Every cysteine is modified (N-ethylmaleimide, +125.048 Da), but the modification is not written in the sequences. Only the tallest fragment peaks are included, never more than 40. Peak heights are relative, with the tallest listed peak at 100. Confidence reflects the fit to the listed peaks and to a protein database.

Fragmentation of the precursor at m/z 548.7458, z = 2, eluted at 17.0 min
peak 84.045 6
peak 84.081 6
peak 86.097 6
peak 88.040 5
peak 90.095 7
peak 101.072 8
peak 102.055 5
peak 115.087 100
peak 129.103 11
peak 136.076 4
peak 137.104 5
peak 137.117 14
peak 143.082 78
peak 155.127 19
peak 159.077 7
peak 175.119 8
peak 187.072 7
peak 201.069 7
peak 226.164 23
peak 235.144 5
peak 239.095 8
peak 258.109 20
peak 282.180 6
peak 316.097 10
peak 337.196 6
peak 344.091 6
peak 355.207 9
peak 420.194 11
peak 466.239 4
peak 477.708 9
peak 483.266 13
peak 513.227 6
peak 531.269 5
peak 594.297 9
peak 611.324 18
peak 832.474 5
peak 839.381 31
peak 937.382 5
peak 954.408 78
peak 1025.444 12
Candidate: AADCQQEAK(+8) (prob. 99%)
Mods: a heavy SILAC label on K9
Chemical formula: C37[13C]6H69N11[15N]2O18S
Precursor error: +2.2 ppm
Fragment annotation:
peak 84.045 6 <immonium E-H2O>
peak 84.081 6 <unassigned>
peak 86.097 6 <unassigned>
peak 88.040 5 <immonium D>
peak 90.095 7 <unassigned>
peak 101.072 8 <immonium Q>
peak 102.055 5 <immonium E>
peak 115.087 100 <a(2)>
peak 129.103 11 <unassigned>
peak 136.076 4 <unassigned>
peak 137.104 5 <unassigned>
peak 137.117 14 <y(1)-H2O>
peak 143.082 78 <b(2)>
peak 155.127 19 <y(1)>
peak 159.077 7 <int AD-CO>
peak 175.119 8 <unassigned>
peak 187.072 7 <int AD>
peak 201.069 7 <unassigned>
peak 226.164 23 <y(2)>
peak 235.144 5 <unassigned>
peak 239.095 8 <unassigned>
peak 258.109 20 <b(3)>
peak 282.180 6 <unassigned>
peak 316.097 10 <int DC-CO>
peak 337.196 6 <y(3)-H2O>
peak 344.091 6 <int DC>
peak 355.207 9 <y(3)>
peak 420.194 11 <y(6)²⁺>
peak 466.239 4 <y(4)-NH3>
peak 477.708 9 <y(7)²⁺>
peak 483.266 13 <y(4)>
peak 513.227 6 <y(8)²⁺>
peak 531.269 5 <unassigned>
peak 594.297 9 <y(5)-NH3>
peak 611.324 18 <y(5)>
peak 832.474 5 <unassigned>
peak 839.381 31 <y(6)>
peak 937.382 5 <y(7)-NH3>
peak 954.408 78 <y(7)>
peak 1025.444 12 <y(8)>

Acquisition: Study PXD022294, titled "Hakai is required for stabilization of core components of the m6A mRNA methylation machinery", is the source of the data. Organism of origin: Drosophila melanogaster. Conditions of this sample: strain: S2R+; material: cells; silac mix: Hakai knockdown (heavy) vs lacZ control knockdown (light), forward. Proteins were cut into peptides with trypsin. How were the spectra acquired? On Q Exactive Plus, using HCD.